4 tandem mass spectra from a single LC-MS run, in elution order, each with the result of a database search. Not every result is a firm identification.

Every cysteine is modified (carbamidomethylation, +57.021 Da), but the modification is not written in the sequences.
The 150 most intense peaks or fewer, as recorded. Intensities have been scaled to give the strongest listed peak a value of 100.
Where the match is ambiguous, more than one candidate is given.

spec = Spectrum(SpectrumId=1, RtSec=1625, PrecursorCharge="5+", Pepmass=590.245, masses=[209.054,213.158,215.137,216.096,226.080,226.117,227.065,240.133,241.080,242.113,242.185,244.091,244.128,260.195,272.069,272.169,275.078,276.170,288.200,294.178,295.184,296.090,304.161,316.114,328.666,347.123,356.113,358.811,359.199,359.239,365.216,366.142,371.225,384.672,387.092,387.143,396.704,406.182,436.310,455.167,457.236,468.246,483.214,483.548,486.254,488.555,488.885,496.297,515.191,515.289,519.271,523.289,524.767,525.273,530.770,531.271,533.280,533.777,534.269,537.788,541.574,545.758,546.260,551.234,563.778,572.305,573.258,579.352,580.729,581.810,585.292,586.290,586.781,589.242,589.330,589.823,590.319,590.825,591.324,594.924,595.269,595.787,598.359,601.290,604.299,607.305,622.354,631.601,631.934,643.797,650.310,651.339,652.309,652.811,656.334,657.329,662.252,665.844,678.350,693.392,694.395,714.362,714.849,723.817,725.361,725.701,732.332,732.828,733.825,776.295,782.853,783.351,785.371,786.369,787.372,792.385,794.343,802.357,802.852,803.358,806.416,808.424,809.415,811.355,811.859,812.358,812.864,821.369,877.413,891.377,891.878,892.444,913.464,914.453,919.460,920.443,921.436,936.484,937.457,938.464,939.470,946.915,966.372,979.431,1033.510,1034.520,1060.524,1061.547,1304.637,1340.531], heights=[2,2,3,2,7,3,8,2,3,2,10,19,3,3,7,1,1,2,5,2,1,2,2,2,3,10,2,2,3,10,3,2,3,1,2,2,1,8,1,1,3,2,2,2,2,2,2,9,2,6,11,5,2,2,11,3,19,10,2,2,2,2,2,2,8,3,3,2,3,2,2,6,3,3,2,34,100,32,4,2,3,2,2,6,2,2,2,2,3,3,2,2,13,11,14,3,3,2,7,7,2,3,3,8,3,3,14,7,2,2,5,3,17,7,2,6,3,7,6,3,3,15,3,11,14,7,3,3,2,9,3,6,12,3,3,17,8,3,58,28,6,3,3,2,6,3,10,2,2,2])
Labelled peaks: a2 (216.10), b2-H2O (226.08), b2-NH3 (227.07), b2 (244.09), y2 (288.20), y5^2 (328.67), b3-NH3 (356.11), y3 (359.24), y6-NH3^2 (384.67), y7^2 (457.24), y11^3 (488.56), y11^3 13C (488.89), y4 (496.30), y8^2 (530.77), y8^2 13C (531.27), y9-H2O^2 (586.29), y9-NH3^2 (586.78), y10-NH3^2 (643.80), y10^2 (652.31), y10^2 13C (652.81), y5 (656.33), y11-NH3^2 (723.82), y11^2 (732.33), y11^2 13C (732.83), b6 (776.30), y12^2 (782.85), y12^2 13C (783.35), y6 (785.37), y6 13C (786.37), y6 13C2 (787.37), y13-H2O^2 (802.36), y13-H2O^2 13C (802.85), y13-H2O^2 13C2 (803.36), y13^2 (811.36), y13^2 13C (811.86), y13^2 13C2 (812.36), y13^2 13C3 (812.86), y14^2 (891.38), y14^2 13C (891.88), y7 (913.46), y8 (1060.52)
Candidate: DQECDKFNQCGTCNEFKECHAIR picked at isotope +1 (prob. 55%) or DQECDKFN[Deamidated]QCGTCNEFKECHAIR (prob. 15%) or DQECDKFNQ[Deamidated]CGTCNEFKECHAIR (prob. 15%)

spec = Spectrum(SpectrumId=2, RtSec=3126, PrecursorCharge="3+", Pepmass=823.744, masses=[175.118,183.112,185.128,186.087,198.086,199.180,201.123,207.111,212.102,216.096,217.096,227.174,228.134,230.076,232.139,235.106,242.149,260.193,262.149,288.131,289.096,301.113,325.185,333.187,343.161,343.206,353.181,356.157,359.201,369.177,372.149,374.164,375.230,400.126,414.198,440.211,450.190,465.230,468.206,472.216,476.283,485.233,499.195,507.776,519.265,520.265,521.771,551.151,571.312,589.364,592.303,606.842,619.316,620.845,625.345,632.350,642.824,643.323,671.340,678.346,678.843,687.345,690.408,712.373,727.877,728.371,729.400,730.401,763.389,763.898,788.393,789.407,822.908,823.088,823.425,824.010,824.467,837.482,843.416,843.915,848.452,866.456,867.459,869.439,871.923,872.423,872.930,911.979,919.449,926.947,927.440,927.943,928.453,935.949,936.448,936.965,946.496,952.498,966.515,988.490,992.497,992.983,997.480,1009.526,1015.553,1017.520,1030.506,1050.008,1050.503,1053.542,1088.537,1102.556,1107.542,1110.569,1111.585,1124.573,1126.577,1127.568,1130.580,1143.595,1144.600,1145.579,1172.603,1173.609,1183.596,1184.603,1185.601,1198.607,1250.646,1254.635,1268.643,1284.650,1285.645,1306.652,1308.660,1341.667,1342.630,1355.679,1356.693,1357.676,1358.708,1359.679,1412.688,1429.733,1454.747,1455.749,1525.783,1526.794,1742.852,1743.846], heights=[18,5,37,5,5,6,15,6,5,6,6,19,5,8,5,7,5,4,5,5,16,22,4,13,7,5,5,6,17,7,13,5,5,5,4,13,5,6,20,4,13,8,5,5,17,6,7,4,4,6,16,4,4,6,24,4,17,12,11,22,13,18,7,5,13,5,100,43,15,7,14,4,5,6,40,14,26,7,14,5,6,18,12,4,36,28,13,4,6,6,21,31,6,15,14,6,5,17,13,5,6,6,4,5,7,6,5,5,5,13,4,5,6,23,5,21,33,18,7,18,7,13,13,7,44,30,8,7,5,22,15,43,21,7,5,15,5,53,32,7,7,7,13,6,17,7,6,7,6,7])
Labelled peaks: y1 (175.12), b2 (185.13), internal AN (186.09), internal ND (230.08), y2 (232.14), internal LQ (242.15), internal WT (288.13), internal GCA (289.10), internal AND (301.11), y3 (333.19), internal NDL (343.16), b4-NH3 (353.18), internal AAND (372.15), internal ANDL (414.20), b5-NH3 (468.21), b5 (485.23), y4 (519.27), y4 13C (520.27), y10^2 (592.30), y5 (632.35), y11^2 (642.82), y11^2 13C (643.32), y12^2 (678.35), y12^2 13C (678.84), y6-NH3 (712.37), y13^2 (727.88), y6 (729.40), y6 13C (730.40), y14^2 (763.39), y14^2 13C (763.90), y15^2 (843.42), y15^2 13C (843.92), y7-H2O (848.45), y7 (866.46), y7 13C (867.46), y16^2 (871.92), y16^2 13C (872.42), y16^2 13C2 (872.93), y17-H2O^2 (926.95), y17-NH3^2 (927.44), y17-NH3^2 13C (927.94), y17^2 (935.95), y17^2 13C (936.45), y18^2 (992.50), y19^2 (1050.01), y19^2 13C (1050.50), y9 (1126.58), y10 (1183.60), y10 13C (1184.60), y10 13C2 (1185.60), y11 (1284.65), y11 13C (1285.65), b14 (1342.63), y12 (1355.68), y12 13C (1356.69), y13 (1454.75), y13 13C (1455.75), y14 (1525.78), y14 13C (1526.79), y16 (1742.85), y16 13C (1743.85)
Candidate: LAANDLQGCAVATGPYHPIWTGR picked at isotope +1 (prob. 90%)
Formula: C109H166N32O32S | Explained intensity: 57%

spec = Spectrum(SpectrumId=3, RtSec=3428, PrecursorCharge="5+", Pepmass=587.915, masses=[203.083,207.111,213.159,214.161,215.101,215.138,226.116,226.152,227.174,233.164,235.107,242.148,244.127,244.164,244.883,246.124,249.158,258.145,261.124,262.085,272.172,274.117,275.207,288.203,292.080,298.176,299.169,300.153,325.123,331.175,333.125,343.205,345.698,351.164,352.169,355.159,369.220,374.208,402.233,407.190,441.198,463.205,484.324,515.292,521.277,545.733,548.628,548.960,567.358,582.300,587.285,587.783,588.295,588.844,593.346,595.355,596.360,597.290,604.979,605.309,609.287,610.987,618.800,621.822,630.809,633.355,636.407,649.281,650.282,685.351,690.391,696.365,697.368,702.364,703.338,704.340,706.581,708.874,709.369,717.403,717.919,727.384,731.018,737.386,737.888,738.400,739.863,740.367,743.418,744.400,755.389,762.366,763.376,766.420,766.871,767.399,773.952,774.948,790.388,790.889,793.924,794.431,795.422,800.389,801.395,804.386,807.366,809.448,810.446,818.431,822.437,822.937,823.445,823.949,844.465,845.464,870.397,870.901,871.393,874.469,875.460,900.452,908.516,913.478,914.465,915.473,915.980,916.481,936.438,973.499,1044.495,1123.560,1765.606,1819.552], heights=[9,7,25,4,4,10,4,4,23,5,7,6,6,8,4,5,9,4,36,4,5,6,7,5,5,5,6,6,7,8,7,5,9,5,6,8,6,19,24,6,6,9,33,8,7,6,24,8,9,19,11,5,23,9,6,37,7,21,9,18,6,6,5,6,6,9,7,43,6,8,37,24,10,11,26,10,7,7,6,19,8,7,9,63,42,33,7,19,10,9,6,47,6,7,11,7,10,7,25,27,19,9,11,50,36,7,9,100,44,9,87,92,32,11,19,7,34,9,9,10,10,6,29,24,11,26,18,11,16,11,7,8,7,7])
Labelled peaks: b2-H2O (226.12), b2 (244.13), internal GVT (258.15), internal LQG (299.17), y6^2 (345.70), b3 (407.19), y9^2 (515.29), y15^3 (548.63), y15^3 13C (548.96), b5 (633.36), y6 (690.39), y12^2 (708.87), y13^2 (737.39), y13^2 13C (737.89), y14^2 (793.92), y14^2 13C (794.43), b7 (818.43), y15^2 (822.44), y15^2 13C (822.94), y15^2 13C2 (823.45), y15^2 13C3 (823.95), y16^2 (915.47), y16^2 13C (915.98), y16^2 13C2 (916.48)
Candidate: DKYILQGVTSWGLGCARPNKPGVYVR picked at isotope +1 (prob. 90%)
Formula: C132H208N38O36S | Explained intensity: 27%

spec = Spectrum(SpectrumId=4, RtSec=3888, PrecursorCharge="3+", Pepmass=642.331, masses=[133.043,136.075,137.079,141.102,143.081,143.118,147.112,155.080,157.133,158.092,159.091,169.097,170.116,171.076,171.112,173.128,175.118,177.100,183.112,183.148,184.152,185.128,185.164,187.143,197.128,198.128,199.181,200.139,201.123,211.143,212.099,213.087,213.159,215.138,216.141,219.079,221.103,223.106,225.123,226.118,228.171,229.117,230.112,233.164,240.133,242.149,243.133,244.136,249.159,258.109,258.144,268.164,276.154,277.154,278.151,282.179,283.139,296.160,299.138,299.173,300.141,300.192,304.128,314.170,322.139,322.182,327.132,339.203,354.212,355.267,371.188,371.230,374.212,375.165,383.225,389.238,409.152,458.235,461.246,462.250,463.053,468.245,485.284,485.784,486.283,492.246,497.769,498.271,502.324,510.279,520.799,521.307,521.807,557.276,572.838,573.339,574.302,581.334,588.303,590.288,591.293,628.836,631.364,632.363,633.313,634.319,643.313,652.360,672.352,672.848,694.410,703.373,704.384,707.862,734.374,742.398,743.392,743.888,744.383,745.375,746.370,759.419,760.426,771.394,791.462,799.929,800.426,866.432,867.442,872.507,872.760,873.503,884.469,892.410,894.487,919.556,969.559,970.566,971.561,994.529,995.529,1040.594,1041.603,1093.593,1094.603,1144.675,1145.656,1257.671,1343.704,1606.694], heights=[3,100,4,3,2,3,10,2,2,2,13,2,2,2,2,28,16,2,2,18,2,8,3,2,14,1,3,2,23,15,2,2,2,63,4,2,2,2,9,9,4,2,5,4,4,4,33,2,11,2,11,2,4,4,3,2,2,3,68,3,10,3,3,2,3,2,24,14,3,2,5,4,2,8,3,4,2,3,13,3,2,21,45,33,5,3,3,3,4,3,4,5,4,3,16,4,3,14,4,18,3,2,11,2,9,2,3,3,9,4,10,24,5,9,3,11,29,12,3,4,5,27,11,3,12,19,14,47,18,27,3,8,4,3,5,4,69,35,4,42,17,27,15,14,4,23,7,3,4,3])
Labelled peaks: imm. Y (136.08), imm. Y 13C (137.08), y1-NH3 (158.09), y1 (175.12), internal AAS (230.11), a2 (299.14), a2 13C (300.14), internal ASY-H2O (304.13), internal ASY (322.14), b2 (327.13), y4 (374.21), y5 (461.25), y5 13C (462.25), y9^2 (497.77), y9^2 13C (498.27), y6 (590.29), y6 13C (591.29), y11^2 (628.84), y12^2 (672.35), y12^2 13C (672.85), y7 (703.37), y13^2 (707.86), y14-H2O^2 (734.37), y14^2 (743.39), y14^2 13C (743.89), y14^2 13C2 (744.38), y15^2 (799.93), y15^2 13C (800.43), y8 (866.43), y8 13C (867.44), y9 (994.53), y9 13C (995.53), y10 (1093.59), y10 13C (1094.60), y12 (1343.70)
Candidate: YYIAASYVKYLESAGAR (prob. 99%)
Formula: C90H133N21O26 | Explained intensity: 37%

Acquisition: Sample species: Homo sapiens. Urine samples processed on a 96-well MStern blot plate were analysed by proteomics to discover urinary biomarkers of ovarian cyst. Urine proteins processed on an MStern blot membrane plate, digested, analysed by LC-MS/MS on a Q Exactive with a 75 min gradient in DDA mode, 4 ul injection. Conditions of this sample: material: urine; method: MStern blot, Q Exactive, 75 min gradient, DDA. Digestion enzyme: trypsin. MS2 fragmentation method: HCD.